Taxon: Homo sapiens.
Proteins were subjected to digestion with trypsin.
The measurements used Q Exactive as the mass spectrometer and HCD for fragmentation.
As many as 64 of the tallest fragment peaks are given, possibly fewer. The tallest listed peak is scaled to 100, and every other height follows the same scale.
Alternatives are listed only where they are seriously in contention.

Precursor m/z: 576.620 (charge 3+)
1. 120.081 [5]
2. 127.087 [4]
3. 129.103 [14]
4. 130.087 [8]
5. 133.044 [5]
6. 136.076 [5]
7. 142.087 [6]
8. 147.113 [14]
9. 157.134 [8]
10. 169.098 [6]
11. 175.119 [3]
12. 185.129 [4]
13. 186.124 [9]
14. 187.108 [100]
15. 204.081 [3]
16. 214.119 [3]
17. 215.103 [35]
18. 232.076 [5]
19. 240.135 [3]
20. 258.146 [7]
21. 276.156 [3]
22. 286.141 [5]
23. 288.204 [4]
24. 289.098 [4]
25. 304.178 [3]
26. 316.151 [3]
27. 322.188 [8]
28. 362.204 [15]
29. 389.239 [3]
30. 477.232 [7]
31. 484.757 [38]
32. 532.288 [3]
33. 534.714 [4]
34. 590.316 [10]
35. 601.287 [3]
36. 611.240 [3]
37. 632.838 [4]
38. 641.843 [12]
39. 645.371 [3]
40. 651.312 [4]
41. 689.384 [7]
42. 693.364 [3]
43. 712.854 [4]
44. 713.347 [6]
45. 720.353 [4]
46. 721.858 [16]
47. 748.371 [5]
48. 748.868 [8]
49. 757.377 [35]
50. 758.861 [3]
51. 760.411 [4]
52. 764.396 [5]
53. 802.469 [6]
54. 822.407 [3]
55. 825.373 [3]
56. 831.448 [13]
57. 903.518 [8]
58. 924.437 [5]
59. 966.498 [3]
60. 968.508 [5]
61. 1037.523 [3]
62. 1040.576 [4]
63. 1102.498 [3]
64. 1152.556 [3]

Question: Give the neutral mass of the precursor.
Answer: 1726.838 Da, i.e. (m/z − 1.00728) × 3.

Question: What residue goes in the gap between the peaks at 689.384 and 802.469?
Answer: Between the peaks lies a gap of 113.085, matching leucine or isoleucine (L/I), for which the residue mass is 113.084.

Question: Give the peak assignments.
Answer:
m/z 147.113: y1 +K
m/z 362.204: y3 +SQ
m/z 477.232: y4 +D
m/z 590.316: y5 +L
m/z 689.384: y6 +V
m/z 802.469: y7 +L
m/z 903.518: y8 +T
m/z 1040.576: y9 +H
m/z 641.843: y12++ +GAN
m/z 721.858: y13++ +C(cam)
m/z 757.377: y14++ +A
m/z 215.103: b2 +DV
m/z 286.141: b3 +A
m/z 129.103: y1-H2O
m/z 130.087: y1-NH3
m/z 632.838: y12-H2O++
m/z 712.854: y13-H2O++
m/z 713.347: y13-NH3++
m/z 748.371: y14-H2O++
m/z 748.868: y14-NH3++
m/z 187.108: a2
m/z 258.146: a3
m/z 204.081: internal-AC(cam)-CO
m/z 232.076: internal-AC(cam)
m/z 289.098: internal-AC(cam)G
m/z 316.151: internal-LDS
m/z 133.044: immonium C(cam)

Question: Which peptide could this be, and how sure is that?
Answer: DVAC(cam)GANHTLVLDSQK
Assignment confidence: high, 99%

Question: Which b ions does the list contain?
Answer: b2 and b3.

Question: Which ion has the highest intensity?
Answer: Peak m/z 187.108 -> a2: the first 2 residues (DV), charge 1+, minus CO.

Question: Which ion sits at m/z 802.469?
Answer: m/z 802.469 is due to y7, that is, the last 7 residues (LVLDSQK), charge 1+.